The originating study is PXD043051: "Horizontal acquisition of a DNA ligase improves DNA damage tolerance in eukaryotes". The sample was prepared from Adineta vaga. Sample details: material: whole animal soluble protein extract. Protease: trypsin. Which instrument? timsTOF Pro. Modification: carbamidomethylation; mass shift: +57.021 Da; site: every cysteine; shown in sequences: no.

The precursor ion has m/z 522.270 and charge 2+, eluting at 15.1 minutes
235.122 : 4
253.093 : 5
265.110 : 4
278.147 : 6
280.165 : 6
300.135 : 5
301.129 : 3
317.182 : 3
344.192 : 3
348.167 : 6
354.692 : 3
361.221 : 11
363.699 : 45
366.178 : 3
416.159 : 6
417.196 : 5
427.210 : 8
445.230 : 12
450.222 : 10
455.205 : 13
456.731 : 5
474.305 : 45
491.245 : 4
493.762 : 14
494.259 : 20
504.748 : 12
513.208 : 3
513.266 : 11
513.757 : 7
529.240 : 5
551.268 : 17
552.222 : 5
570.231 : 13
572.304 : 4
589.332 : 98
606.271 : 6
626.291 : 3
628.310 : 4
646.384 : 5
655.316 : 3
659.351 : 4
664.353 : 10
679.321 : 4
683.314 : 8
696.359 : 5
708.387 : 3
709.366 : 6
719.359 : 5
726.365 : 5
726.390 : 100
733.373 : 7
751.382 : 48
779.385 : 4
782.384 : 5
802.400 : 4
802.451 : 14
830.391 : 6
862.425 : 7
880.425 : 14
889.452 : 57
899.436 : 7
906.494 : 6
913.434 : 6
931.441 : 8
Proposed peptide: GPYHDIVSR
Posterior probability: 99%
Mods: none; Calculated mass: 1042.5196 Da; Share of listed intensity explained: 64%; Precursor neutral mass: 1042.525 Da; Order not fixed by the main ion series: S8-R9
What each peak is:
y6	726.390
y5	589.332
y7	889.452
y4	474.305
y6++	363.699
y8++	493.762
b4	455.205
b5	570.231
y7++	445.230
p-H2O++	513.266
y3	361.221
b6	683.314
a4	427.210
p-NH3++	513.757
y6-NH3	709.366
YHD internal	416.159
HD internal	253.093
b7	782.384
YHDI internal	529.240
b5-H2O	552.222
b3-H2O	300.135
y5-NH3	572.304
HDI internal	366.178
y6-H2O	708.387
YH internal	301.129
y3-NH3	344.192
y6-H2O++	354.692
a6	655.316
PYHDI internal	626.291
PYHD internal	513.208